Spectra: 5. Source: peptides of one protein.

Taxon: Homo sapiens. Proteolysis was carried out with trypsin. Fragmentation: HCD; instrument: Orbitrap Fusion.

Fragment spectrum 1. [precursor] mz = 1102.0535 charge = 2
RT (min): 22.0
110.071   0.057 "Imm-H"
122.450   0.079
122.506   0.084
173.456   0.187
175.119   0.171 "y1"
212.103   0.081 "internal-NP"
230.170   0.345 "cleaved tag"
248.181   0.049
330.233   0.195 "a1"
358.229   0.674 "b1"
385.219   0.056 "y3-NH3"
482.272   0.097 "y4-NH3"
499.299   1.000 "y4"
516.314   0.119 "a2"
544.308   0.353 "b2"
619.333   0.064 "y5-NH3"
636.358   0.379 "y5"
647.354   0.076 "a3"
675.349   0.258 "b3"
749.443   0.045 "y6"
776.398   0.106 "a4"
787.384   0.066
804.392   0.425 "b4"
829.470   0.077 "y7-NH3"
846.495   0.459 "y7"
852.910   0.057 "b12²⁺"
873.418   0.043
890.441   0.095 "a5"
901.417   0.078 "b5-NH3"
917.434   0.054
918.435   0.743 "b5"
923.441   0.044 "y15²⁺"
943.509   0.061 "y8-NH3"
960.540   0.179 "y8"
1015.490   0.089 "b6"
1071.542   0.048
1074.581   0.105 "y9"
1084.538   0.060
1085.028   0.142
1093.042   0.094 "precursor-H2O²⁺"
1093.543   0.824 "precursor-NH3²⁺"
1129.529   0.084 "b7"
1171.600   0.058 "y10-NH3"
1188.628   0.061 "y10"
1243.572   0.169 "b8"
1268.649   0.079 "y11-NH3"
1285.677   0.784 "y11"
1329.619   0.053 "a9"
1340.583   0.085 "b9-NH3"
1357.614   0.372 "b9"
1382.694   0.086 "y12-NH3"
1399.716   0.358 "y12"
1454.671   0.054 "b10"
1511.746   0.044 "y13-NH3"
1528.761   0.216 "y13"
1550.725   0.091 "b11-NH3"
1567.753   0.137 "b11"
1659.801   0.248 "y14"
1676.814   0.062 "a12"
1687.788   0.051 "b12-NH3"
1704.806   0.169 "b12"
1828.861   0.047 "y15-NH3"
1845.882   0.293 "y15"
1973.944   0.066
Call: (+229.16)-QWMENPNNNPIHPNLR (99%)

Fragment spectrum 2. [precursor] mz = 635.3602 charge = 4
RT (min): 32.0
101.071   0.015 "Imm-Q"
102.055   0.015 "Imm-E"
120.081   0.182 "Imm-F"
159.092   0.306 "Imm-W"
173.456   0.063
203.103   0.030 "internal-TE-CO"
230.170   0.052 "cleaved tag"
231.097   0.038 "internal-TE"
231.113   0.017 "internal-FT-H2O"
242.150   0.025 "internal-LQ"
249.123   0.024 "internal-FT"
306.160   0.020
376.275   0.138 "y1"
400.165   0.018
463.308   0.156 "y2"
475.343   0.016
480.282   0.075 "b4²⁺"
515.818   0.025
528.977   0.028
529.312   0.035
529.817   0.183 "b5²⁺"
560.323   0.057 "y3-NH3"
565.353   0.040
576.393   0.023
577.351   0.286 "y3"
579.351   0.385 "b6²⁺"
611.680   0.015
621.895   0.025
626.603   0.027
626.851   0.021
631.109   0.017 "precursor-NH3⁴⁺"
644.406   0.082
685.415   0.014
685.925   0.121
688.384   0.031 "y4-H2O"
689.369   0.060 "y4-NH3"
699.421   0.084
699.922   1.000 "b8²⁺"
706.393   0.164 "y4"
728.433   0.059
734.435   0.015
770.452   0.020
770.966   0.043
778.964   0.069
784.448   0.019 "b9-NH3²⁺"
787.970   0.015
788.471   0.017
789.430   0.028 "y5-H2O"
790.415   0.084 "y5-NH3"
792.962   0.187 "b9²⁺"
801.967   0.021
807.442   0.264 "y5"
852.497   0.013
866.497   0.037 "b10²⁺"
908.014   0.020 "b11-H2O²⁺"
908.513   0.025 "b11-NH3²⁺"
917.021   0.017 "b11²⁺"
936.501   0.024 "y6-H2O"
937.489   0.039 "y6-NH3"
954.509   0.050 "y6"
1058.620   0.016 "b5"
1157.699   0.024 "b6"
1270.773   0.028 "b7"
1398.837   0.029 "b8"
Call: (+229.16)-ENK(+229.16)EVVLQWFTENSK(+229.16) (99%)

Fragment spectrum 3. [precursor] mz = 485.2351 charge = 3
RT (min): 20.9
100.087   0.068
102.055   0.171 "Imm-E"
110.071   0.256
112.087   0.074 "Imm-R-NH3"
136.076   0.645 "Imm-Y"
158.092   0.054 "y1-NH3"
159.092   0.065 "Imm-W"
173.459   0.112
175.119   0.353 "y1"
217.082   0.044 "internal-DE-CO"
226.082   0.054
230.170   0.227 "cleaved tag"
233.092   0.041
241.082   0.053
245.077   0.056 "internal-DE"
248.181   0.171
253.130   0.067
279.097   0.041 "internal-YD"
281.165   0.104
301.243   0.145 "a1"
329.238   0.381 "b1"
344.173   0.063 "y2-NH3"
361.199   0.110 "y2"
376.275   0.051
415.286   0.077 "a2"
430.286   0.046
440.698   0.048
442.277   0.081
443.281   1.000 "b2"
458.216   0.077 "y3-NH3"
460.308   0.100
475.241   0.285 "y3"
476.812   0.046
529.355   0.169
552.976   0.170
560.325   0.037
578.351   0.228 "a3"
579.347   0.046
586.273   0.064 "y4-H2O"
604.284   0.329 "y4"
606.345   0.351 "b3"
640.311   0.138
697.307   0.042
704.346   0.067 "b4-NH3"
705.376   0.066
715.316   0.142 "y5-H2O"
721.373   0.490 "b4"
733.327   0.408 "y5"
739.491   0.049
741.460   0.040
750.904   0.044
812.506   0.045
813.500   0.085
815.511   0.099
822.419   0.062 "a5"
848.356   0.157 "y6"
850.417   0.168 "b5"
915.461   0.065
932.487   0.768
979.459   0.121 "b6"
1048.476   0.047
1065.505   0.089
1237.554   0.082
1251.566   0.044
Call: (+229.16)-VNYDEENWR (99%)

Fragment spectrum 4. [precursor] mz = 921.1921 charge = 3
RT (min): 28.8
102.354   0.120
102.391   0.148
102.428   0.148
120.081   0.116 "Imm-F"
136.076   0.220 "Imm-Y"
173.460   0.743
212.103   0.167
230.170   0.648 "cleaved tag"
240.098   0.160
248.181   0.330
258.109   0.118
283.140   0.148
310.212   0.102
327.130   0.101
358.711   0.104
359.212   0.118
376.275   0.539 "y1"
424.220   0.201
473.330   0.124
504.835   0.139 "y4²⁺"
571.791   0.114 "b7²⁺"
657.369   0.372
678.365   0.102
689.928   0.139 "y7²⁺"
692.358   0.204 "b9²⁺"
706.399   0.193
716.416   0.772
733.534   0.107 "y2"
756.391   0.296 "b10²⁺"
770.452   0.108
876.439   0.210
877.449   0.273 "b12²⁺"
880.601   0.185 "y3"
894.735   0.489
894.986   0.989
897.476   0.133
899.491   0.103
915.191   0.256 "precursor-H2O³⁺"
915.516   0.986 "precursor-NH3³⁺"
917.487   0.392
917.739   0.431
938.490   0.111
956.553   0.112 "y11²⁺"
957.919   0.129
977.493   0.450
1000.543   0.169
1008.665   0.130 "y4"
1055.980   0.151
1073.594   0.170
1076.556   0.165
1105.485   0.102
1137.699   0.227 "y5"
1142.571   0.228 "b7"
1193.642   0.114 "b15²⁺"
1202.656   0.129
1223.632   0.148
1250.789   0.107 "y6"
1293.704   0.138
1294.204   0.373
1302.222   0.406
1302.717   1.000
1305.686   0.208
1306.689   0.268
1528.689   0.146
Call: (+229.16)-RFSTEYELQQLEQFK(+229.16)K(+229.16) (99%)

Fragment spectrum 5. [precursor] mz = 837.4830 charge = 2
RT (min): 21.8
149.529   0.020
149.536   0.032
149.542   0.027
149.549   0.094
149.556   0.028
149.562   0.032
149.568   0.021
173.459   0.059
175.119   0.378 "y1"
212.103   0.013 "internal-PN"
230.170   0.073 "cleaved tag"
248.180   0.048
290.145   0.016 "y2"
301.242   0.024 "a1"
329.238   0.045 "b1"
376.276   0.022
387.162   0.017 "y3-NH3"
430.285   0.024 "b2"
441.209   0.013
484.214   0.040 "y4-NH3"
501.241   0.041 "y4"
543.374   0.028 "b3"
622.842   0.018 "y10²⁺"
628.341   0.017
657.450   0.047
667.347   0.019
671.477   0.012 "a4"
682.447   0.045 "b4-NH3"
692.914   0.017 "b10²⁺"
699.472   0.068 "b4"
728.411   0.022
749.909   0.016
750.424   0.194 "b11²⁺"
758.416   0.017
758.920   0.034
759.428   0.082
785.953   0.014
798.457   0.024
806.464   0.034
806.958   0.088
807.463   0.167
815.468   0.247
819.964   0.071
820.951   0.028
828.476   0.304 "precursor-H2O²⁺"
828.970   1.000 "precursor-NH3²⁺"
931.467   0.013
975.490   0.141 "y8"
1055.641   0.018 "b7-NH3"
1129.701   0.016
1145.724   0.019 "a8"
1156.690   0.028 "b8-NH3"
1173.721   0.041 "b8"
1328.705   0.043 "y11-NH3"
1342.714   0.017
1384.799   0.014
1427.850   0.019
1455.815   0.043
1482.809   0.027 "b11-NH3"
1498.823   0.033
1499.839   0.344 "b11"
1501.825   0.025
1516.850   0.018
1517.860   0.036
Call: (+229.16)-VTLRPYLTPNDR (99%)

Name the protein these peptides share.
Aminopeptidase N (ANPEP, P15144).

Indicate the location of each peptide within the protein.
VTLRPYLTPNDR (87-98), VNYDEENWR (632-640), QWMENPNNNPIHPNLR (778-793), RFSTEYELQQLEQFKK (908-923), ENKEVVLQWFTENSK (953-967).

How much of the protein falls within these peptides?
7% of the protein: 68 of 967 residues.